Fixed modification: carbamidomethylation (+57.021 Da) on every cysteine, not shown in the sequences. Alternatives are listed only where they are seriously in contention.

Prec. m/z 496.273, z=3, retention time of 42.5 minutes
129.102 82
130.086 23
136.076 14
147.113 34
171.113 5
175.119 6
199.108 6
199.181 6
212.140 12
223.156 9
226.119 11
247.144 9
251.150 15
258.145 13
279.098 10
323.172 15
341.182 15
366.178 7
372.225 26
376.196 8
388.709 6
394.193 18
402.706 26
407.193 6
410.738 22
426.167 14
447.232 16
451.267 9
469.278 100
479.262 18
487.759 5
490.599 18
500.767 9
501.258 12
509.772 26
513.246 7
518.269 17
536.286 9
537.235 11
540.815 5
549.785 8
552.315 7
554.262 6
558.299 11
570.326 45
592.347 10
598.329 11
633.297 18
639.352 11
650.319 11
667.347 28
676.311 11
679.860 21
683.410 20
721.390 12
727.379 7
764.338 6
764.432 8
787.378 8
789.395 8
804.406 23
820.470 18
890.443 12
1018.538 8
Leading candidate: KYDFIHITPPQK
Match confidence: very high
Chemical formula: C71H107N17O18
Theoretical neutral mass: 1485.7980 Da
Precursor neutral mass: 1485.797 Da
Interpreted peaks:
129.102 → y1-18
130.086 → y1-17
136.076 → Imm-Y
147.113 → y1
171.113 → internal TP-28
199.108 → internal TP
223.156 → internal IH-28
226.119 → internal PQ
251.150 → internal IH
258.145 → y2-17
279.098 → internal YD
323.172 → internal PPQ
372.225 → y3
394.193 → b6-17^2
402.706 → b6^2
407.193 → b3
410.738 → y7^2
426.167 → internal YDF
451.267 → y4-18
469.278 → y4
490.599 → precursor-17^3
500.767 → b8-18^2
501.258 → b8-17^2
509.772 → b8^2
513.246 → internal DFIH
537.235 → b4-17
540.815 → y9^2
549.785 → b9-17^2
552.315 → y5-18
554.262 → b4
558.299 → b9^2
570.326 → y5
598.329 → y10^2
639.352 → a5
650.319 → b5-17
667.347 → b5
679.860 → y11^2
683.410 → y6
787.378 → b6-17
804.406 → b6
820.470 → y7
1018.538 → b8

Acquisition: Species in the dataset: Sulfurospirillum multivorans and Sulfurospirillum cavolei NBRC 109482. Proteomics of Sulfurospirillum multivorans and Sulfurospirillum cavolei to study fermentative hydrogen production. Cells were grown on pyruvate alone (fermentation) or pyruvate with fumarate as electron acceptor (respiration), and their proteomes were compared to identify the hydrogenase and enzymes involved in fermentation. Sample details: material: cells; extract: crude extract, short SDS gel cleanup. Digestion of the proteins employed trypsin. Spectra were acquired by HCD fragmentation; the instrument was Orbitrap Fusion.